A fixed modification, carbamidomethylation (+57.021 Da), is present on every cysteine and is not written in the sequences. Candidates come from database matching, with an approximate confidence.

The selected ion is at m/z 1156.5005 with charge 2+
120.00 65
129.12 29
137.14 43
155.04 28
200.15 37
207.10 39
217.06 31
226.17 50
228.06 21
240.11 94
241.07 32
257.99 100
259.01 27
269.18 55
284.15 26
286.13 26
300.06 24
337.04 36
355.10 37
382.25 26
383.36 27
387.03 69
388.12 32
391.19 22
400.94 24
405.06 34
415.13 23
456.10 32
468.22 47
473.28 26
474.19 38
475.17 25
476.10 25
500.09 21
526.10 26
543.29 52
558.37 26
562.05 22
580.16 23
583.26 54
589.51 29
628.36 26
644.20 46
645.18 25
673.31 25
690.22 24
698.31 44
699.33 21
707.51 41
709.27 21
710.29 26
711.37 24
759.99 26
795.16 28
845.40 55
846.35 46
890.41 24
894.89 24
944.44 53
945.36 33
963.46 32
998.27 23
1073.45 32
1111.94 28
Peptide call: EQFSSESSGANDEVFDDLEAK[+8.0142]
P(correct): 99%
Lower-ranked matches: n/a
Modifications: a heavy SILAC label on K21
Explained intensity: 43%
Cleavages seen: 12 of 20
Taxon: Saccharomyces cerevisiae
Neutral mass: 2310.986 Da
Peak identities:
- 155.04: y1
- 226.17: y2
- 355.10: y3
- 468.22: y4
- 583.26: y5
- 698.31: y6
- 845.40: y7
- 944.44: y8
- 1073.45: y9
- 257.99: b2
- 405.06: b3
- 795.16: b7
- 137.14: y1-H2O
- 240.11: b2-H2O
- 387.03: b3-H2O
- 474.19: b4-H2O
- 690.22: b6-H2O
- 120.00: immonium F
- 699.33: y6 13C
- 945.36: y8 13C

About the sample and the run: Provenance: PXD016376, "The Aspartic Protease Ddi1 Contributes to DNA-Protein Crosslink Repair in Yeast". The sample analysed here came from Saccharomyces cerevisiae. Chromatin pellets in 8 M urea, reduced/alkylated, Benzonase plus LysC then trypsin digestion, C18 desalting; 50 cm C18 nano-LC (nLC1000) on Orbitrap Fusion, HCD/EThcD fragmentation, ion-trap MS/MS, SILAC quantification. The sample: material: chromatin fraction. The protein sample was treated with trypsin for digestion. How were the spectra acquired? On Orbitrap Fusion, using HCD. The fragment scans are low resolution (about ±0.5 m/z).